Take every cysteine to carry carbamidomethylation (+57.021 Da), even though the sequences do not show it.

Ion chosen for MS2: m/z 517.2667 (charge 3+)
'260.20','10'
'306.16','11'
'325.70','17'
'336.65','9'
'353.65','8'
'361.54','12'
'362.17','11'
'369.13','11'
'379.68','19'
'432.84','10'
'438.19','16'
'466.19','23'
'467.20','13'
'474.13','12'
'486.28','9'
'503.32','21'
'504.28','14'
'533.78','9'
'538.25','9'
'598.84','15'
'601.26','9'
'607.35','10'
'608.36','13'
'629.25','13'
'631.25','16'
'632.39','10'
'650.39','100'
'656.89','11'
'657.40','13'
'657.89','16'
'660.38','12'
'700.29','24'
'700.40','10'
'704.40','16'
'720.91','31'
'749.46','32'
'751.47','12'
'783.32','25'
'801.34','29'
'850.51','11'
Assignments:
260.20  y2 +LK
503.32  y4 +DK
650.39  y5 +F
325.70  y5^2
749.46  y6 +V
850.51  y7 +T
306.16  b3 +PHA
466.19  b4 +C
629.25  b5 +Y
700.29  b6 +A
801.34  b7 +T
783.32  b7-H2O
438.19  a4
362.17  VFD internal
369.13  HAC internal
504.28  FDKL internal
Peptide matches:
1. PHACYATVFDKLK (0.99)
Modifications: only the fixed ones
Calculated monoisotopic mass: 1548.7759 Da
Mass error: +1.5 ppm
Share of listed intensity explained: 55%
Cleavages seen: 8 of 12
Observed mass: 1548.778 Da
Termini: one end was not made by the enzyme
Residues whose order the peaks leave open: P1-A3, D10-K11, L12-K13

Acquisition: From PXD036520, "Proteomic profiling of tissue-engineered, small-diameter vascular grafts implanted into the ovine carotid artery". Material from Ovis aries was analysed. The proteins underwent trypsin digestion. Spectra were acquired on timsTOF Pro.